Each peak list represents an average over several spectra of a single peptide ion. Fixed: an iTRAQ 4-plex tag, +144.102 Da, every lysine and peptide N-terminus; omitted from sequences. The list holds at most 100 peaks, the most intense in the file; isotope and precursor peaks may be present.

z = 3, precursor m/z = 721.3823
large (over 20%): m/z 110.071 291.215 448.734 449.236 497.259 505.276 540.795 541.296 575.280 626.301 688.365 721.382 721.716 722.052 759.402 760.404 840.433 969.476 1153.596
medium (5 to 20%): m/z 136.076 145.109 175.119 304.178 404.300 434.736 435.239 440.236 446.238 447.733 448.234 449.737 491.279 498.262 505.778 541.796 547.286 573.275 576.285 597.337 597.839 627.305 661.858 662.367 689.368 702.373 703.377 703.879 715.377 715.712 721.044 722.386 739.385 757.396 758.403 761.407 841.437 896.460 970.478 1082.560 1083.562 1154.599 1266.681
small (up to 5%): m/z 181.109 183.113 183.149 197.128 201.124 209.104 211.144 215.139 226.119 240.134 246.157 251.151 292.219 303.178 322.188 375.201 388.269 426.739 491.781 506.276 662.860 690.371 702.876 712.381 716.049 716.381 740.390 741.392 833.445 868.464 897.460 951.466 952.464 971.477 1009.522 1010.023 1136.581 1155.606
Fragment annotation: y1 +R at 175.119, y2 +Q at 303.178, y3 +H at 440.236, y4 +G at 497.259, y5 +E at 626.301, y6 +L at 739.385, y7 +T at 840.433, y8 +E at 969.476, y9 +L at 1082.560, y10 +A at 1153.596, y11 +I at 1266.681, y12(2+) +H at 702.373, b1 +T at 246.157, b2 +E at 375.201, b3 +A at 446.238, b4 +E at 575.280, b5 +I at 688.365, b6 +A at 759.402, b7 +H at 896.460, b7(2+) at 448.734, b8(2+) +I at 505.276, b9(2+) +A at 540.795, b10(2+) +L at 597.337, b11(2+) +E at 661.858, b12(2+) +T at 712.381, b14(2+) +LE at 833.445, y8-H2O at 951.466, y10-NH3 at 1136.581, b12-H2O(2+) at 703.377, a4 at 547.286, a7 at 868.464, p-H2O(3+) at 715.377, p(3+) at 721.382, internal-AH-CO at 181.109, internal-TL-H2O at 197.128, internal-AH at 209.104, internal-TL at 215.139, internal-HI at 251.151, internal-IAH at 322.188, immonium H at 110.071, intact tag at 145.109, b7(2+)+i at 449.236, b7(2+)+2i at 449.737, y4+i at 498.262, b8(2+)+i at 505.778, b8(2+)+2i at 506.276, b9(2+)+i at 541.296, b9(2+)+2i at 541.796, b4+i at 576.285, b10(2+)+i at 597.839, y5+i at 627.305, b11(2+)+i at 662.367, b11(2+)+2i at 662.860, b5+i at 689.368, b5+2i at 690.371, y12(2+)+i at 702.876, b12-H2O(2+)+i at 703.879, p-H2O(3+)+i at 715.712, p-H2O(3+)+2i at 716.049, p-H2O(3+)+3i at 716.381, p(3+)+i at 721.716, p(3+)+2i at 722.052, p(3+)+3i at 722.386, y6+i at 740.390, y6+2i at 741.392, b6+i at 760.404, b6+2i at 761.407, y7+i at 841.437, b7+i at 897.460, y8-H2O+i at 952.464, y8+i at 970.478, y8+2i at 971.477, y9+i at 1083.562, y10+i at 1154.599, y10+2i at 1155.606
Assignment: TEAEIAHIALETLEGHQR
Confidence: 0.99
Not ruled out: none in contention
Mods: only the fixed ones
Chemical formula: C90[13C]3H152N27[15N]O31
Calculated mass: 2161.1249 Da

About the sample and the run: In terms of species, the sample is from Plasmodium falciparum. Fragmentation technique: HCD.